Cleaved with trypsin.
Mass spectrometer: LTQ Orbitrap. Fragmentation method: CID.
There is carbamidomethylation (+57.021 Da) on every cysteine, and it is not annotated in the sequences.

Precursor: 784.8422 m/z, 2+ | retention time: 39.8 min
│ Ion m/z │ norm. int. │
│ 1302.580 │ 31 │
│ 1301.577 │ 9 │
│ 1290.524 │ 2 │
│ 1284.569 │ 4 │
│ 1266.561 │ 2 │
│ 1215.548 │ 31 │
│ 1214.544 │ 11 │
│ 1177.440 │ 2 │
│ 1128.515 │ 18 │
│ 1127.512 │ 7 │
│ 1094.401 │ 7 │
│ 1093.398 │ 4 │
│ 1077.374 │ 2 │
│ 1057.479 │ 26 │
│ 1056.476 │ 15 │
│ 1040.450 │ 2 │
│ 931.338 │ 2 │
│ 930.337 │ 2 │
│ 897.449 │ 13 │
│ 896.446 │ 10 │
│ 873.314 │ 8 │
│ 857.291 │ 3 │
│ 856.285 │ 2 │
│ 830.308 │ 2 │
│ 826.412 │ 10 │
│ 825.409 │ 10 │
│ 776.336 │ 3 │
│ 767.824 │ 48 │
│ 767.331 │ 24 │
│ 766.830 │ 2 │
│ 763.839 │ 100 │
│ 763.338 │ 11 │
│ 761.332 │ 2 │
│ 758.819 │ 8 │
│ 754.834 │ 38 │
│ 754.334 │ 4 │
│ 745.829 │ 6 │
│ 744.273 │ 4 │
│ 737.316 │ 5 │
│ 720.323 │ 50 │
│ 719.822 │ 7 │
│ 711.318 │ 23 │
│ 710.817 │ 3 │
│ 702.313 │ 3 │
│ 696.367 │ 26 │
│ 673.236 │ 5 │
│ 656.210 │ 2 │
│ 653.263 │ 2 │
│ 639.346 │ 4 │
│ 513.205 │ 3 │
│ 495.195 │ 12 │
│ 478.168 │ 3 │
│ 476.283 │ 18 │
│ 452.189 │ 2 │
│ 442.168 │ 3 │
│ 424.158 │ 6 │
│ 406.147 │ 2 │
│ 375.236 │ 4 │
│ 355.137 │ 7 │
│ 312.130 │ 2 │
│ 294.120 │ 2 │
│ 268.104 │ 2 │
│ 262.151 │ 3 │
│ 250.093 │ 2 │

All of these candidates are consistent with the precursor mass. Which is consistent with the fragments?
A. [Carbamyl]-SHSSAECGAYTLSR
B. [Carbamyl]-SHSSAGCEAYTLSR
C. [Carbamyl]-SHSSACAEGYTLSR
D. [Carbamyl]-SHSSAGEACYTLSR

[Carbamyl]-SHSSACAEGYTLSR, option C. Ion matches (b and y): 15 for A, 15 for B, 21 for C and 15 for D.

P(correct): 90%
Assigned peaks:
250.093  b2-H2O
262.151  y2
268.104  b2
294.120  int(HSS-H2O)
312.130  int(HSS)
355.137  b3
375.236  y3
424.158  b4-H2O
442.168  b4
476.283  y4
495.195  b5-H2O
513.205  b5
639.346  y5
673.236  b6
696.367  y6
710.817  y13-H2O++
719.822  y13++
744.273  b7
825.409  y7
826.412  y7 M+1
873.314  b8
896.446  y8
930.337  b9
931.338  b9 M+1
1056.476  y9
1093.398  b10
1127.512  y10
1214.544  y11
1301.577  y12